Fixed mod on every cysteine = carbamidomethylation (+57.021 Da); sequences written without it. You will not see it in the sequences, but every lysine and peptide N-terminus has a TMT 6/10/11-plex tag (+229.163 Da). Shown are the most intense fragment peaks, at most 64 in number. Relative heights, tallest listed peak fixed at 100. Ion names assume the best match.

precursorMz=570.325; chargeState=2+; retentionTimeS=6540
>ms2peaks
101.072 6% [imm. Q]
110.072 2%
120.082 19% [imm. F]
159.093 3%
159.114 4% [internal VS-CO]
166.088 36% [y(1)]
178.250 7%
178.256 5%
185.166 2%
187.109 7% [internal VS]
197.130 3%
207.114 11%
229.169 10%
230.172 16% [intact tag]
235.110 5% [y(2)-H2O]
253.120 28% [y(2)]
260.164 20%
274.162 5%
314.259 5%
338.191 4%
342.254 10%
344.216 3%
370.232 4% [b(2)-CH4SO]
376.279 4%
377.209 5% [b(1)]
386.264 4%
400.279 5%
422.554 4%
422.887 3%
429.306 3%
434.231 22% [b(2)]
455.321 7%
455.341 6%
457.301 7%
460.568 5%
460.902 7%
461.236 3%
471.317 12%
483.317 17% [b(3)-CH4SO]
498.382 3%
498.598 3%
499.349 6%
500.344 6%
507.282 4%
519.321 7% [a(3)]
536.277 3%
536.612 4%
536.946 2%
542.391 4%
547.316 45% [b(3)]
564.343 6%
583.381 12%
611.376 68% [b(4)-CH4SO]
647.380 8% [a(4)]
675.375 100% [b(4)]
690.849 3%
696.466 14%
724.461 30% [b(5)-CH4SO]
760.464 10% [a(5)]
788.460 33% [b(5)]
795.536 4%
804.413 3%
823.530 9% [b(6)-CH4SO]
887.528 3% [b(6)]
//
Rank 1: M[Oxidation]GLQIVSF
Match confidence: near certain
Alternatives: none close
PTMs: oxidation on M1 | Chemical formula: C49[13C]4H87N10[15N]O14S | Explained intensity: 67% | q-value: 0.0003 | From protein: Band 7 protein (Dhaf_3314, B8G2I2) | Residues: 176-183 | Taxon: Desulfitobacterium hafniense | Stretches of unproven order: none

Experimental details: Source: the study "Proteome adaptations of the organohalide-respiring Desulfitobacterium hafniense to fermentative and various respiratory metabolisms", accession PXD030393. Organism: Desulfitobacterium hafniense DCB-2. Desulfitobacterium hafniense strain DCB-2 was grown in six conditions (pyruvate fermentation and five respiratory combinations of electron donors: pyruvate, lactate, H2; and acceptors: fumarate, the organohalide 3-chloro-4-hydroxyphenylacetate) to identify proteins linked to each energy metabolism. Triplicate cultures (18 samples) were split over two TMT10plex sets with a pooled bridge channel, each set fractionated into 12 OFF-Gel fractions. Sample details: strain: DCB-2; material: cells; extract: OFF-Gel peptide fraction; fraction: 02. Cleavage enzyme: trypsin. Mass spectrometer: Orbitrap Fusion Lumos. Fragmentation method: HCD.